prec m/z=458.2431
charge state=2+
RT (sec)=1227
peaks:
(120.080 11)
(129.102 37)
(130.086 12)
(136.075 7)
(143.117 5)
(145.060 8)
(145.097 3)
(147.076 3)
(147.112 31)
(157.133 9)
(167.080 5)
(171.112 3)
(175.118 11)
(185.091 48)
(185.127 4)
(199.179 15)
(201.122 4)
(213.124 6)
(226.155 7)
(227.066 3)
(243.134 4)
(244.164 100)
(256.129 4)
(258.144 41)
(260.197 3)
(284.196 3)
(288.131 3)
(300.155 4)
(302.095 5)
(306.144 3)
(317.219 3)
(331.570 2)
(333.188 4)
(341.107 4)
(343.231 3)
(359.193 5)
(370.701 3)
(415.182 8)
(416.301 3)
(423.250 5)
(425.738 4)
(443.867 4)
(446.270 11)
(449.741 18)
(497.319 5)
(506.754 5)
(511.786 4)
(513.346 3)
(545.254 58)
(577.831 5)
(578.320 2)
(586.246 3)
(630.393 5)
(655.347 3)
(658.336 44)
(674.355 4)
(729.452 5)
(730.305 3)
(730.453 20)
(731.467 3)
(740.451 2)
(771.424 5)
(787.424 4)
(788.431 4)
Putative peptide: SGLIGEDPK, 0.99
PTMs: none
Formula: C39H66N10O15
From protein: UDP-glucose 4-epimerase (gale-1, Q564Q1)
Organism: Caenorhabditis elegans
Precursor neutral mass: 914.472 Da
Peak assignments: y(1)-H2O (129.102), y(1)-NH3 (130.086), int(GL-CO) (143.117), b(2) (145.060), y(1) (147.112), int(GL) (171.112), y(2)-H2O (226.155), y(2) (244.164), b(3) (258.144), int(GLI) (284.196), int(IGE) (300.155), int(GED) (302.095), y(3) (359.193), int(IGED) (415.182), y(5) (545.254), y(6) (658.336), y(7) (771.424)

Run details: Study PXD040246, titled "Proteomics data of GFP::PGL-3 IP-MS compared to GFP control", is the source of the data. Sample source (organism): Caenorhabditis elegans. Sample details: material: embryos; treatment: heat stress (26 °C); extract: GFP-Trap immunoprecipitation. Proteins were digested with trypsin. Note that the data were acquired on Orbitrap Exploris 480 with HCD fragmentation.